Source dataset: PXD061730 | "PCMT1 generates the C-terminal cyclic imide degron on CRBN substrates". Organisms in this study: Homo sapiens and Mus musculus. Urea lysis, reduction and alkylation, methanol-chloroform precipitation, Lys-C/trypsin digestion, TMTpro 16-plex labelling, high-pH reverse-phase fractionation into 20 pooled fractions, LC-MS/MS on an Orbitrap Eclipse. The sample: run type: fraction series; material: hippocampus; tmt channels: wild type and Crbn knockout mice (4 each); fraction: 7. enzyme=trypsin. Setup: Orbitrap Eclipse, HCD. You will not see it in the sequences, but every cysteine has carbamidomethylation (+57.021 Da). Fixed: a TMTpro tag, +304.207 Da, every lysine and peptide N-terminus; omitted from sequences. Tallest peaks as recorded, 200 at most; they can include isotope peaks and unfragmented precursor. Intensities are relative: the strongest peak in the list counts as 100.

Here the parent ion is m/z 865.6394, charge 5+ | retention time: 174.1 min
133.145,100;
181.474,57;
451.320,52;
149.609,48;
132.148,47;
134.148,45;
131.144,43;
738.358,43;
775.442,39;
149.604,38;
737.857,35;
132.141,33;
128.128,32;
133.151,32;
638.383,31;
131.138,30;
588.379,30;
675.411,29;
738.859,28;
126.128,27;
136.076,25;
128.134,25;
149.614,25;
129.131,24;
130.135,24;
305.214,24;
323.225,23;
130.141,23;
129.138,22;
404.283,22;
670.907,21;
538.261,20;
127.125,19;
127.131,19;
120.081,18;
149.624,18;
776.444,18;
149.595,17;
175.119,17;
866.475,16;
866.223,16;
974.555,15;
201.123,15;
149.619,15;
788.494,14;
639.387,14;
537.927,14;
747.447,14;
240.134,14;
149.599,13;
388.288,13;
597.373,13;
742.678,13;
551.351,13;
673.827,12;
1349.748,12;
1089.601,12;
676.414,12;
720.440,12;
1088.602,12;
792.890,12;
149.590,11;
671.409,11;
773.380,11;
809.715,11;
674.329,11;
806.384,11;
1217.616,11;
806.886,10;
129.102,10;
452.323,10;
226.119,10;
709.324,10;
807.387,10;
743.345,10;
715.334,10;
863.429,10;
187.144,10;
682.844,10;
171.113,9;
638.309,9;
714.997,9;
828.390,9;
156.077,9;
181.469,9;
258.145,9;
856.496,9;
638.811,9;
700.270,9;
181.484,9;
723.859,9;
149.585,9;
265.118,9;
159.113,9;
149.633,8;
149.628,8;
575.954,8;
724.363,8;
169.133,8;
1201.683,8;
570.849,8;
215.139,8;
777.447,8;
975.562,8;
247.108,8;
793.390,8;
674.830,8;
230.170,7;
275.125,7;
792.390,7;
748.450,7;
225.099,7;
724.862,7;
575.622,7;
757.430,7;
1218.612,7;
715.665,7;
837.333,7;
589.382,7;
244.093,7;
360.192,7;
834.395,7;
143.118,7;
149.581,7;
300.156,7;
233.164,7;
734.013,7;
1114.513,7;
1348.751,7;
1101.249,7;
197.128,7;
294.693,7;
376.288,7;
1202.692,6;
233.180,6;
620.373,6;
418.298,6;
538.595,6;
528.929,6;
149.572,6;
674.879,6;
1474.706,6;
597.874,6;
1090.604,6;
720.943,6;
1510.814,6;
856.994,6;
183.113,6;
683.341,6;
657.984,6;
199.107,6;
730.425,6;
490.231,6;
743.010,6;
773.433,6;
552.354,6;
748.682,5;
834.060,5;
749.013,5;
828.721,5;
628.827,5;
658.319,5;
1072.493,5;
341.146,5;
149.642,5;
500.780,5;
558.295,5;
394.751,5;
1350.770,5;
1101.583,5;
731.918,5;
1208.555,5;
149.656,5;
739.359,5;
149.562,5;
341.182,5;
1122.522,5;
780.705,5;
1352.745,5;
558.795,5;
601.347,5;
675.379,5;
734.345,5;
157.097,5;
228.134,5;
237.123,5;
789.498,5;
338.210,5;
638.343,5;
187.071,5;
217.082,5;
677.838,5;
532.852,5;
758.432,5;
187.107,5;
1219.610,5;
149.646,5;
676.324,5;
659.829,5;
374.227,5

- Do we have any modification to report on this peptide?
  Negative.

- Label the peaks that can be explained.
  120.081 (imm. F); 126.128 (tag reporter); 127.125 (tag reporter); 127.131 (tag reporter); 128.128 (tag reporter); 128.134 (tag reporter); 129.131 (tag reporter); 129.138 (tag reporter); 130.135 (tag reporter); 130.141 (tag reporter); 131.138 (tag reporter); 131.144 (tag reporter); 132.141 (tag reporter); 132.148 (tag reporter); 133.145 (tag reporter); 133.151 (tag reporter); 134.148 (tag reporter); 136.076 (imm. Y); 240.134 (int. LSG-H2O); 258.145 (int. LSG); 294.693 (y2++); 300.156 (int. GEL); 305.214 (whole tag); 338.210 (y3++); 341.146 (int. PQD); 376.288 (a1); 394.751 (y4++); 404.283 (b1); 451.320 (y1); 452.323 (y1 M+1); 500.780 (b6++); 537.927 (b11+++); 538.261 (b11+++ M+1); 538.595 (b11+++ M+2); 551.351 (b2); 552.354 (b2 M+1); 558.295 (b7++); 558.795 (b7++ M+1); 575.622 (b12+++); 575.954 (b12+++ M+1); 588.379 (y2); 589.382 (y2 M+1); 601.347 (y8++); 620.373 (b3-H2O); 638.309 (b8++); 638.383 (b3); 638.811 (b8++ M+1); 639.387 (b3 M+1); 673.827 (b9++); 674.329 (b9++ M+1); 674.830 (b9++ M+2); 674.879 (y9++); 675.379 (y9++ M+1); 675.411 (y3); 676.324 (b15+++); 676.414 (y3 M+1); 700.270 (int. PQDCAQ); 737.857 (b10++); 738.358 (b10++ M+1); 738.859 (b10++ M+2); 739.359 (b10++ M+3); 747.447 (a4); 748.450 (a4 M+1); 757.430 (b4-H2O); 758.432 (b4-H2O M+1); 773.433 (y11-NH3++); 775.442 (b4); 776.444 (b4 M+1); 777.447 (b4 M+2); 788.494 (y4); 789.498 (y4 M+1); 806.384 (b11++); 806.886 (b11++ M+1); 807.387 (b11++ M+2); 834.060 (b20+++); 834.395 (b20+++ M+1); 974.555 (y6); 975.562 (y6 M+1); 1088.602 (y7); 1089.601 (y7 M+1); 1090.604 (y7 M+2); 1201.683 (y8); 1202.692 (y8 M+1); 1348.751 (y9); 1474.706 (b10)

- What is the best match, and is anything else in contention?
  VFSHPQDCAQHLMNGDTLSGVYTIFLNGELSHK, 99%